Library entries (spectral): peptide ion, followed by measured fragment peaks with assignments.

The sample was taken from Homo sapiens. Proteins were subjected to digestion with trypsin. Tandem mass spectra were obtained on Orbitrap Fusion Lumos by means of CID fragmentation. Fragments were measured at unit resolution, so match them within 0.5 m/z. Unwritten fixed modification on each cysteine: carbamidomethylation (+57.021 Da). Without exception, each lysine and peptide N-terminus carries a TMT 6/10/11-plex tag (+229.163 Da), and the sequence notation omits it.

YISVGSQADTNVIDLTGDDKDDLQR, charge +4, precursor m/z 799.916
409.84 = 5
418.86 = 5
473.92 = 8
506.36 = 5 [b2]
509.63 = 4
518.44 = 14 [b8++]
575.45 = 5
593.35 = 8 [b3]
617.54 = 9 [y8++]
626.53 = 13 [b10++]
646.12 = 28 [y5 or y9++]
647.36 = 6
653.27 = 6
674.36 = 7 [b4-H2O]
680.47 = 10
683.42 = 5
692.46 = 13 [b4]
693.46 = 4 [b4 13C]
696.52 = 17 [y10++]
703.90 = 8
715.44 = 5
723.98 = 11 [b12-H2O++]
724.71 = 5
733.20 = 92 [b12++]
739.31 = 5
745.62 = 4
749.52 = 9 [b5]
750.45 = 4 [b5 13C]
752.69 = 9
753.49 = 5
760.38 = 4
782.18 = 7
784.63 = 5
786.92 = 7
788.03 = 7
791.34 = 19
810.78 = 20 [y12++ or y20-H2O+++]
830.26 = 4
836.37 = 10 [b6]
858.21 = 6
867.24 = 100 [y13++]
868.88 = 4
873.90 = 13
880.49 = 6
903.70 = 5
916.76 = 17 [y14++]
954.23 = 8 [b16++]
955.20 = 5
964.64 = 6
965.63 = 5
973.83 = 20 [y15++ or b17-H2O++]
1024.02 = 5 [y16++]
1024.63 = 10
1040.55 = 9
1072.83 = 13
1073.54 = 6
1081.88 = 42 [y17++]
1082.70 = 6
1106.61 = 5
1108.38 = 13
1109.12 = 6
1116.96 = 9 [y18++]
1117.60 = 19
1181.70 = 4
Posterior probability: 99%

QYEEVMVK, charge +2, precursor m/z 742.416
230.21 = 16
247.18 = 4
330.27 = 16 [a1]
358.26 = 47 [b1]
376.29 = 63 [y1]
475.39 = 37 [y2]
493.35 = 11 [a2]
521.33 = 26 [b2]
606.42 = 67 [y3]
620.45 = 5
622.39 = 7 [a3]
633.37 = 7 [b3-NH3]
635.36 = 7
650.39 = 63 [b3]
663.63 = 11
664.98 = 9
675.67 = 4
678.32 = 4
688.96 = 5
689.83 = 14
705.53 = 49 [y4]
706.50 = 9 [y4 13C]
707.53 = 4
709.48 = 29
710.43 = 60
711.71 = 4
718.27 = 5
719.57 = 4
721.13 = 11
724.42 = 29
725.88 = 24
727.32 = 16
727.98 = 4
733.73 = 65 [precursor-H2O++]
751.44 = 9 [a4]
779.42 = 71 [b4]
780.42 = 4 [b4 13C]
816.58 = 7 [y5-H2O]
819.90 = 5
834.59 = 61 [y5]
850.49 = 7 [a5]
878.50 = 63 [b5]
945.61 = 7 [y6-H2O]
963.57 = 51 [y6]
1009.57 = 74 [b6]
1011.56 = 8
1034.34 = 5
1080.64 = 5 [a7]
1108.60 = 69 [b7]
1109.55 = 4
1125.90 = 4
1126.67 = 100 [y7]
1127.61 = 6 [y7 13C]
1236.72 = 7
1237.66 = 6
1254.73 = 24
1308.73 = 6
1309.67 = 6
1311.73 = 6
1325.79 = 60
1326.74 = 63
1327.71 = 27
1328.71 = 47
1329.78 = 40
Posterior probability: 99%

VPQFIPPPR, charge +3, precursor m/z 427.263
221.07 = 1
233.70 = 12 [y4++]
277.78 = 1
290.28 = 3 [y5++]
296.20 = 1
309.10 = 1
315.16 = 1
328.28 = 1
351.29 = 17 [b4++ or y3-H2O]
363.51 = 1
369.23 = 3 [y3]
371.14 = 4
384.11 = 4
391.24 = 1
393.80 = 9
407.13 = 3
407.82 = 100 [b5++]
409.18 = 9
410.32 = 1
411.50 = 1
415.93 = 1
418.39 = 6
466.32 = 87 [y4]
467.29 = 8 [y4 13C]
526.43 = 3 [a3]
554.36 = 3 [b3]
579.38 = 2 [y5]
701.45 = 26 [b4]
702.46 = 3 [b4 13C]
814.50 = 6 [b5]
Posterior probability: 99%

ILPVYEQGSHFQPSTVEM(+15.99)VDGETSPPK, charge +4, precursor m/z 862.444
285.72 = 8 [y3++]
376.27 = 13 [y1]
473.25 = 6
569.46 = 5
570.40 = 86 [y3]
571.41 = 8 [y3 13C]
630.45 = 5
657.45 = 14 [y4]
677.40 = 3 [b10++]
720.51 = 7
743.58 = 6
751.09 = 3 [b11++]
758.50 = 12 [y5]
763.71 = 3
791.53 = 23
795.95 = 3
796.89 = 10
815.05 = 65 [b12++]
816.10 = 4
829.33 = 3
830.83 = 18
835.32 = 3
837.24 = 3
838.59 = 3
840.11 = 5
841.19 = 23
842.12 = 6
844.49 = 16
845.63 = 4
846.72 = 5
847.36 = 7
853.58 = 12
891.25 = 6
897.31 = 28
907.14 = 8 [b14++]
918.86 = 3
924.99 = 10
930.96 = 19
937.74 = 3
939.23 = 3
942.21 = 4
944.55 = 8 [y7 or b6]
947.95 = 36
953.95 = 100
957.52 = 7 [b15++]
959.92 = 28
986.16 = 3
998.12 = 4
1007.21 = 25 [b16++]
1041.65 = 3 [y8-H2O]
1061.45 = 8
1071.61 = 8 [b17++]
1123.35 = 3
1124.72 = 5
1134.74 = 3
1144.90 = 8 [b18++]
1156.60 = 4
1162.67 = 4
1194.78 = 11 [b19++]
1213.57 = 3
1231.62 = 3
1252.17 = 8 [b20++ or y21++]
1345.40 = 3 [b22++]
1439.39 = 25 [b24++]
Posterior probability: 99%